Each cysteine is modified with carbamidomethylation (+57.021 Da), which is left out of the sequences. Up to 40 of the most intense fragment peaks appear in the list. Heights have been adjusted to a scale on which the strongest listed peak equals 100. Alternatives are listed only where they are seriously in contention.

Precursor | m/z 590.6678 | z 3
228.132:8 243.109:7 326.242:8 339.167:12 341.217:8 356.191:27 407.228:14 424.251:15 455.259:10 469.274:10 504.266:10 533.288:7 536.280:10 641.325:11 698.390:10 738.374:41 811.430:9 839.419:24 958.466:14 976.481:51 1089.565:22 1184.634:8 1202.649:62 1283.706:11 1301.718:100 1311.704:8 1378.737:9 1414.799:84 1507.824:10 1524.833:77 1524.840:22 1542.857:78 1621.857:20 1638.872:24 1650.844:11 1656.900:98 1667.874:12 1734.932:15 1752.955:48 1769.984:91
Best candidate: LNQLVLIHTPHLEDK, confident
Elemental formula: C80H132N22O23; Monoisotopic mass: 1768.9836 Da; Precursor error: -1.1 ppm; Intensity explained: 74%; Cleavages seen: 11 of 14; From protein: TatD-related deoxyribonuclease (Amuc_0988, B2UQT2); Position in protein: 131-145; Measured neutral mass: 1768.982 Da; Order not shown by the fragments: L12-K15
Peak identities: y11 (1301.718), y14 (1656.900), p (1769.984), y12 (1414.799), y13 (1542.857), y10 (1202.649), y8 (976.481), y6 (738.374), b3 (356.191), y7 (839.419), y9 (1089.565), y13-H2O (1524.840), y8-H2O (958.466), b3-NH3 (339.167), y5 (641.325), y11-H2O (1283.706), b4 (469.274), y9-H2O 2+ (536.280), y4 (504.266), NQLV internal (455.259), y10-H2O (1184.634), QLV internal (341.217), b2 (228.132), LVL internal (326.242), NQ internal (243.109)

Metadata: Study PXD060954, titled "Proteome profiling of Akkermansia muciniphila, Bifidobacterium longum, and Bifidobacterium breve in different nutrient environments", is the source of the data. organism=Akkermansia muciniphila ATCC BAA-835. Conditions of this sample: strain: ATCC BAA-835; treatment: monoculture; medium: BHI base medium; material: cell pellet; time: 24 h. Digestion protease: trypsin. Acquired on timsTOF Pro.